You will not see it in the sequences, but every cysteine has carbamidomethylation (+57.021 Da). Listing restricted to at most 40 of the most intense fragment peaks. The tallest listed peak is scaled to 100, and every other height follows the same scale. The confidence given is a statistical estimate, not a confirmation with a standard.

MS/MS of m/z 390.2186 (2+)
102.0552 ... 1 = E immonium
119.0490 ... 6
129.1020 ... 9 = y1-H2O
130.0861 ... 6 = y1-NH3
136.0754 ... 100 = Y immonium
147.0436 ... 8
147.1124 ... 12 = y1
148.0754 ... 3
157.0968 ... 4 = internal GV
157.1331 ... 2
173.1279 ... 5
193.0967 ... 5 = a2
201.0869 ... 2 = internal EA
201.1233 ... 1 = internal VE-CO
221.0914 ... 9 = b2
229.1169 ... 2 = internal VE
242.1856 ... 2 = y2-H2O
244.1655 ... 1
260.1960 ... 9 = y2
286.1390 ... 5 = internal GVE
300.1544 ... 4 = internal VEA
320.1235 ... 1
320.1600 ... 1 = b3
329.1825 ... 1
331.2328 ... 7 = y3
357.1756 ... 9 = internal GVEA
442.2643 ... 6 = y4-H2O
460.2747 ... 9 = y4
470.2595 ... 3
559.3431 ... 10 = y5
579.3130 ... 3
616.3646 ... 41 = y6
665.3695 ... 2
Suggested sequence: YGVEALK
Certainty: firm
Modifications: none; Formula: C36H58N8O11; Bond coverage: 6 of 6; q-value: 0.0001; Observed mass: 778.423 Da; Order not shown by the fragments: none

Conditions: Sample source (organism): Marchantia polymorpha. Sample conditions: run type: fraction series; material: thallus with rhizoids; pooled conditions: Tak-1, Tak-2, Mpfer-1, Mpmri-1; extract: strong cation exchange fractionation; fraction: SCX fraction 5. Proteins were digested with trypsin. Acquisition details: instrument Q Exactive Plus, fragmentation HCD.